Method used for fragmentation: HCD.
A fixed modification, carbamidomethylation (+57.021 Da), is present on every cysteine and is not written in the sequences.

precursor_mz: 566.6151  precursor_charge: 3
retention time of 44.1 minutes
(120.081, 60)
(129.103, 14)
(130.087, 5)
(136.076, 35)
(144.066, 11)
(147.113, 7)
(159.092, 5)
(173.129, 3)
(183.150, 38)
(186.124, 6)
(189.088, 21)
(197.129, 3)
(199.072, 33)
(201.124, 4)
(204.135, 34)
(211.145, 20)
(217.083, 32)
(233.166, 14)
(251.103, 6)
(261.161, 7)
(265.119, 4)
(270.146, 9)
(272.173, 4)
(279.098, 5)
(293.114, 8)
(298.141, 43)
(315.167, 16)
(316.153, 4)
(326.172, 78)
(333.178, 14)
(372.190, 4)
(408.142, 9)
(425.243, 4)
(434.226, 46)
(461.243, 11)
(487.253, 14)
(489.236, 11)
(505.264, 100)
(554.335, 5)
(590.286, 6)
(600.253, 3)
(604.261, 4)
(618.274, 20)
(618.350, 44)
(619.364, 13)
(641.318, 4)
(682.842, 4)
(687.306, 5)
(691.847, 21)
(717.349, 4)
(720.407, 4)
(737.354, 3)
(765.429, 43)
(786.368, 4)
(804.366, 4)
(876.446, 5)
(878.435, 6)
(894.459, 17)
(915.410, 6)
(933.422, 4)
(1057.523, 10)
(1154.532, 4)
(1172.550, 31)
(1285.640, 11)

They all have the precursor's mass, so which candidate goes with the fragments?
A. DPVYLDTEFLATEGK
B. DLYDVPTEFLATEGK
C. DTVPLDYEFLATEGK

DTVPLDYEFLATEGK (C). b and y ions matched: 10 for A, 10 for B and 15 for C.

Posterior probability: 0.99
Identified fragments: F immonium at 120.081 | y1-H2O at 129.103 | y1-NH3 at 130.087 | Y immonium at 136.076 | y1 at 147.113 | TV-CO internal at 173.129 | PL-CO internal at 183.150 | y2-H2O at 186.124 | a2 at 189.088 | VP internal at 197.129 | b2-H2O at 199.072 | TV internal at 201.124 | y2 at 204.135 | PL internal at 211.145 | b2 at 217.083 | FL-CO internal at 233.166 | DY-CO internal at 251.103 | FL internal at 261.161 | YE-CO internal at 265.119 | DY internal at 279.098 | YE internal at 293.114 | b3-H2O at 298.141 | y3-H2O at 315.167 | b3 at 316.153 | PLD internal at 326.172 | y3 at 333.178 | DYE internal at 408.142 | VPLD internal at 425.243 | y4 at 434.226 | EFLA internal at 461.243 | y5-H2O at 487.253 | PLDY internal at 489.236 | y5 at 505.264 | y6 at 618.350 | b6 at 641.318 | y12-H2O++ at 682.842 | y12++ at 691.847 | b7-H2O at 786.368 | y8-H2O at 876.446 | y8 at 894.459 | b8-H2O at 915.410 | b8 at 933.422 | y9 at 1057.523 | y10-H2O at 1154.532 | y10 at 1172.550 | y11 at 1285.640